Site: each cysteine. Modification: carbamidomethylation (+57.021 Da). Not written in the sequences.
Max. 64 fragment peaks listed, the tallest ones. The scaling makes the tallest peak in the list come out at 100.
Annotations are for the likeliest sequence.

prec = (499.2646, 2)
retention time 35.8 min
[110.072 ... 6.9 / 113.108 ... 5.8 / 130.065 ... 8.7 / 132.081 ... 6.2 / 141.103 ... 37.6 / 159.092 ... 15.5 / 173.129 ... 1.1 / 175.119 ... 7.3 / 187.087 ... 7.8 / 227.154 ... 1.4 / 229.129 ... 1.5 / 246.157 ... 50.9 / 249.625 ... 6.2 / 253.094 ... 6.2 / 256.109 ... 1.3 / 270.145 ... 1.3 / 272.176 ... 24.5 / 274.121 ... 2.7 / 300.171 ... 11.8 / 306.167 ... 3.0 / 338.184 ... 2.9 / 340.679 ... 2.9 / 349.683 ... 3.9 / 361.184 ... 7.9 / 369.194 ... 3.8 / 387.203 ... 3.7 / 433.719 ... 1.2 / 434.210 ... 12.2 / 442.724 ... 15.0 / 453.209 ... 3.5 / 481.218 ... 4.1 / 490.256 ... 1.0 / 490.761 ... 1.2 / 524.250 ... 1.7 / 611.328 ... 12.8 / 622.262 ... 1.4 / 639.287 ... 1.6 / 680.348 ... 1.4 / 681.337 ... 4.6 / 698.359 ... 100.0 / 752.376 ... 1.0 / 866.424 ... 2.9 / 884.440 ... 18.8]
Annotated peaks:
y1	175.119
y2	246.157
y3	361.184
y4(2+)	249.625
y5	611.328
y5(2+)	306.167
y6	698.359
y6(2+)	349.683
y7	884.440
y7(2+)	442.724
b2	300.171
b3	387.203
b6	752.376
y2-17	229.129
y4-17	481.218
y6-18	680.348
y6-17	681.337
y6-18(2+)	340.679
y7-18	866.424
y7-18(2+)	433.719
y7-17(2+)	434.210
b3-18	369.194
a2	272.176
p-18(2+)	490.256
internal-HD	253.094
internal-WS-18	256.109
internal-WS	274.121
internal-SLH	338.184
internal-SLHD	453.209
immonium H	110.072
immonium W	159.092
p-18(2+) iso1	490.761
Ranking:
#1 IWSLHDAR - 99%
Theoretical neutral mass: 996.5141 Da; Intensity explained: 82%; Cleavages seen: 7 of 7; Source protein: DDB1- and CUL4-associated factor 4 (DCAF4, Q8WV16); Taxon: Homo sapiens

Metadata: Sample: Homo sapiens. Proteolysis: trypsin. Fragmentation technique: HCD.